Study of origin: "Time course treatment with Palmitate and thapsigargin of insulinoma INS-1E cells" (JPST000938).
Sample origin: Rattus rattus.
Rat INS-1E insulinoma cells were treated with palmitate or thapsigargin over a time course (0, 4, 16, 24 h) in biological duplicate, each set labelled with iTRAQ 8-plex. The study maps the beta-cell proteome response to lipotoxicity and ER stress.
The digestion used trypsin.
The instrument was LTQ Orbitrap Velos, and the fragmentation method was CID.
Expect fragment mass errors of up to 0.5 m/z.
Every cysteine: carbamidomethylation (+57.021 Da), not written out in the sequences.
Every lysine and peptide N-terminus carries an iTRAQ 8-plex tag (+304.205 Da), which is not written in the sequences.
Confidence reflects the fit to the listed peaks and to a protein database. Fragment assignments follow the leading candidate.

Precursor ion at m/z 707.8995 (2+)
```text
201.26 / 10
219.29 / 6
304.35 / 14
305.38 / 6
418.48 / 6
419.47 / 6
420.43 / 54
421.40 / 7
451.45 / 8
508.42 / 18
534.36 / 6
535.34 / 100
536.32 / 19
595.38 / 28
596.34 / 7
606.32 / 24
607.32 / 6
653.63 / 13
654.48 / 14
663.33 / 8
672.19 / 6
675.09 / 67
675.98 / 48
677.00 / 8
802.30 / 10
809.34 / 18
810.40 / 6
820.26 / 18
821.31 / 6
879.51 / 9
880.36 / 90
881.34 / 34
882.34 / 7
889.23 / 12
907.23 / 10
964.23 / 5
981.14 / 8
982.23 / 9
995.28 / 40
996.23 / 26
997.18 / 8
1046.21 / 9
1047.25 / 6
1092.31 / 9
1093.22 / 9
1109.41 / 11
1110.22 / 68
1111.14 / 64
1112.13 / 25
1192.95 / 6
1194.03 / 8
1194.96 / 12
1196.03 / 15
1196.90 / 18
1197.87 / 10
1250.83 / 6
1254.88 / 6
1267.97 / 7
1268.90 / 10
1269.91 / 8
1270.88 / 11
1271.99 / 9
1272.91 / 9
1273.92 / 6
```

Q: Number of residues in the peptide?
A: A total of 8 residues.

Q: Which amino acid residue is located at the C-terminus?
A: Lysine (K).

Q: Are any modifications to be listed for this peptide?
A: No reportable modification.

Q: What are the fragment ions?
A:
  451.45 y1
  508.42 y2
  595.38 y3
  809.34 y5
  880.36 y6
  995.28 y7
  420.43 b1
  535.34 b2
  606.32 b3
  820.26 b5
  907.23 b6
  802.30 b5-H2O
  879.51 a6
  421.40 b1 M+1
  536.32 b2 M+1
  596.34 y3 M+1
  607.32 b3 M+1
  810.40 y5 M+1
  821.31 b5 M+1
  881.34 y6 M+1
  996.23 y7 M+1

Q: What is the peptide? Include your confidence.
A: DDATLSGK, almost certain

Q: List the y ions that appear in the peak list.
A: y1, y2, y3, y5, y6 and y7.

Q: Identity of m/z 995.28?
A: The peak at m/z 995.28 comes from y7, that is, the last 7 residues (DATLSGK), charge 1+.

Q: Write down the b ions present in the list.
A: b1, b2, b3, b5 and b6.